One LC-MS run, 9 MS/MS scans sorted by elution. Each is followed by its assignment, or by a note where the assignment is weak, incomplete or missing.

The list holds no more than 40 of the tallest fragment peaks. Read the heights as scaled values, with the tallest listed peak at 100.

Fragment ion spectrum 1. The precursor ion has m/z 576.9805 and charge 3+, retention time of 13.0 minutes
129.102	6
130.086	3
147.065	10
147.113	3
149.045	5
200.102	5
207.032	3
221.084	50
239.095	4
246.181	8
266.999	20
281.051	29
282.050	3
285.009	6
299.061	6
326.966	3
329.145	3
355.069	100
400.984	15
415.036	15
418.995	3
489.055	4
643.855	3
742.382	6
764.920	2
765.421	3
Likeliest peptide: AQEIKGEAQQVKGDVK picked at isotope +1 - low, 45%; else AQELKGEAQQVKGDVK picked at isotope +1 - low, 45%
These differ only by I and L, which have the same mass.
Assignments, taking the likeliest candidate:
| m/z | ion |
|---|---|
| 147.11 | y1 |
| 246.18 | y2 |
| 643.86 | y12^2+ |
| 764.92 | y14^2+ |
| 200.10 | b2 |
| 329.15 | b3 |
| 129.10 | y1-18 |
| 130.09 | y1-17 |
| 765.42 | y14^2+ iso1 |

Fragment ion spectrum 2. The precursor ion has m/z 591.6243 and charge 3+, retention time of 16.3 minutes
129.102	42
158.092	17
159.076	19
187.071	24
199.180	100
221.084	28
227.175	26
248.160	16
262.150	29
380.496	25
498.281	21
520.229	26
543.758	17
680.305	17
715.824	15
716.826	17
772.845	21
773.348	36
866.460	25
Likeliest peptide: ILNADGTTLNTHQGC(cam)R picked at isotope +2 - high, 90%
Matched intensity: 61%
Assignments:
| m/z | ion |
|---|---|
| 520.23 | y4 |
| 543.76 | y9^2+ |
| 680.31 | y12^2+ |
| 715.82 | y13^2+ |
| 772.85 | y14^2+ |
| 227.18 | b2 |
| 158.09 | y1-17 |
| 199.18 | a2 |
| 159.08 | GT internal |
| 187.07 | AD internal |
| 773.35 | y14^2+ iso1 |

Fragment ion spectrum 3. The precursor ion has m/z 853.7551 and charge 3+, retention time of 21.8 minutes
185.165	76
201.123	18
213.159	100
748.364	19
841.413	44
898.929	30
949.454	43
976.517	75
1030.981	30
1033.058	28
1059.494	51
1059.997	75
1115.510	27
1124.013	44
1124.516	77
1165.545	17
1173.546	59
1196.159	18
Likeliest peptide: VIVEGYTDSVGSANYNQTLSERR picked at isotope +1 - high, 90%
Matched intensity: 83%
Assignments:
| m/z | ion |
|---|---|
| 748.36 | y13^2+ |
| 841.41 | y15^2+ |
| 898.93 | y16^2+ |
| 949.45 | y17^2+ |
| 1030.98 | y18^2+ |
| 1059.49 | y19^2+ |
| 1124.01 | y20^2+ |
| 1173.55 | y21^2+ |
| 213.16 | b2 |
| 1115.51 | y20-17^2+ |
| 185.17 | a2 |
| 201.12 | LS internal |
| 1060.00 | y19^2+ iso1 |
| 1124.52 | y20^2+ iso1 |

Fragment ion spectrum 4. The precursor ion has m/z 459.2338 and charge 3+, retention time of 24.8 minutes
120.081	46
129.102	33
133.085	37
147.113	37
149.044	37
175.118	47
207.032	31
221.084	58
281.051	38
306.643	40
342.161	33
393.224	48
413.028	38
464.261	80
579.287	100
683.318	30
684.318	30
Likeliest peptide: VM(ox)IHDALDAFAR picked at isotope +1 - very high, 98%
Matched intensity: 60%
Assignments:
| m/z | ion |
|---|---|
| 175.12 | y1 |
| 393.22 | y3 |
| 464.26 | y4 |
| 579.29 | y5 |
| 306.64 | b5^2+ |
| 683.32 | b6 |
| 342.16 | b6^2+ |
| 120.08 | Imm-F |
| 684.32 | b6 iso1 |

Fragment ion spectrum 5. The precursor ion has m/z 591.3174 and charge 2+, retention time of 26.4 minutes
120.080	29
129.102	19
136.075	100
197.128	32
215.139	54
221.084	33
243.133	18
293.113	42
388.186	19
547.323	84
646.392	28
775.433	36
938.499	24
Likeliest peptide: ELYEVPVGFK picked at isotope +1 - high, 90%
Matched intensity: 94%
Assignments:
| m/z | ion |
|---|---|
| 547.32 | y5 |
| 646.39 | y6 |
| 775.43 | y7 |
| 938.50 | y8 |
| 243.13 | b2 |
| 129.10 | y1-18 |
| 388.19 | b3-18 |
| 215.14 | a2 |
| 197.13 | VP internal |
| 293.11 | YE internal |
| 120.08 | Imm-F |
| 136.08 | Imm-Y |

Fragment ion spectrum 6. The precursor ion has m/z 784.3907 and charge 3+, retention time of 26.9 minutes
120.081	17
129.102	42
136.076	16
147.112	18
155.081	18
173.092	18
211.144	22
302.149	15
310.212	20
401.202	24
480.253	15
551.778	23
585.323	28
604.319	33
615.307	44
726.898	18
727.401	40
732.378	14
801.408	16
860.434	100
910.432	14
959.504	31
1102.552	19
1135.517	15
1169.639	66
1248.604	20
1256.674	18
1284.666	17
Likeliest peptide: KGFVQC(cam)GVSDGLPGFSVPDAQGK picked at isotope +1 - low, 60%
Assignments:
| m/z | ion |
|---|---|
| 147.11 | y1 |
| 615.31 | y6 |
| 801.41 | y8 |
| 1102.55 | y11 |
| 551.78 | y11^2+ |
| 1135.52 | b11 |
| 1248.60 | b12 |
| 129.10 | y1-18 |
| 302.15 | PGF internal |
| 120.08 | Imm-F |

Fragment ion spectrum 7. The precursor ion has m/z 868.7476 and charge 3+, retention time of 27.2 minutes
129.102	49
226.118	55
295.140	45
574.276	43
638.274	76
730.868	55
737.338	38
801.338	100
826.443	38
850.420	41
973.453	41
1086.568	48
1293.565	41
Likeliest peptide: KPSDWVITGTPQSYEIYGC(cam)M(ox)VR picked at isotope +1 - low, 60%
Assignments:
| m/z | ion |
|---|---|
| 638.27 | y5 |
| 801.34 | y6 |
| 1293.57 | y10 |
| 826.44 | b7 |
| 574.28 | y5-64 |
| 737.34 | y6-64 |
| 850.42 | y7-64 |

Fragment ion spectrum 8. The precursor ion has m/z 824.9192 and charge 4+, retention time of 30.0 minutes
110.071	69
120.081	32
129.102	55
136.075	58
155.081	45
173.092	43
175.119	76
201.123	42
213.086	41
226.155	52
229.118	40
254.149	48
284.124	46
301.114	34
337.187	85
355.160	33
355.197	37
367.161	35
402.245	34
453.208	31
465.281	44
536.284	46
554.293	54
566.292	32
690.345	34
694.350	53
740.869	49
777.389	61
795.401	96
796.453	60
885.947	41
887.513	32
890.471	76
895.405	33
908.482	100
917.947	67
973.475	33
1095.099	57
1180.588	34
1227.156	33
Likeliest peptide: SLHDLQTLPGVTAQPDAATAQFVFNHTM(ox)LR picked at isotope +1 - high, 90%
Matched intensity: 67%
Assignments:
| m/z | ion |
|---|---|
| 175.12 | y1 |
| 536.28 | y4 |
| 1180.59 | y9 |
| 690.35 | y11^2+ |
| 740.87 | y12^2+ |
| 917.95 | y16^2+ |
| 201.12 | b2 |
| 453.21 | b4 |
| 566.29 | b5 |
| 694.35 | b6 |
| 795.40 | b7 |
| 908.48 | b8 |
| 885.95 | y16-64^2+ |
| 777.39 | b7-18 |
| 890.47 | b8-18 |
| 155.08 | PG internal |
| 173.09 | TA internal |
| 213.09 | PD internal |
| 229.12 | DL internal |
| 254.15 | PGV internal |
| 284.12 | PDA internal |
| 355.16 | PDAA internal |
| 355.20 | PGVT internal |
| 554.29 | PGVTAQ internal |
| 110.07 | Imm-H |
| 120.08 | Imm-F |

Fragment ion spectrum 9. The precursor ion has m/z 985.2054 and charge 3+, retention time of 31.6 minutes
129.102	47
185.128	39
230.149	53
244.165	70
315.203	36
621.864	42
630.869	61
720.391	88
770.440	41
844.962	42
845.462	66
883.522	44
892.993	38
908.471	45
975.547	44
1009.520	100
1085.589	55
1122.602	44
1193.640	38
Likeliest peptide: LAESHKPLVATLLAEDAALTSTPEAYLK picked at isotope +1 - high, 90%
Matched intensity: 62%
Assignments:
| m/z | ion |
|---|---|
| 720.39 | y6 |
| 908.47 | y8 |
| 1009.52 | y9 |
| 1122.60 | y10 |
| 1193.64 | y11 |
| 185.13 | b2 |
| 630.87 | b12^2+ |
| 844.96 | b16^2+ |
| 129.10 | y1-18 |
| 621.86 | b12-18^2+ |
| 845.46 | b16^2+ iso1 |

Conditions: The sample: material: biological traces on historical clothing; extract: SDS-PAGE single band, trypsin digest. Cleavage enzyme: trypsin. Tandem mass spectra were obtained on Orbitrap Astral.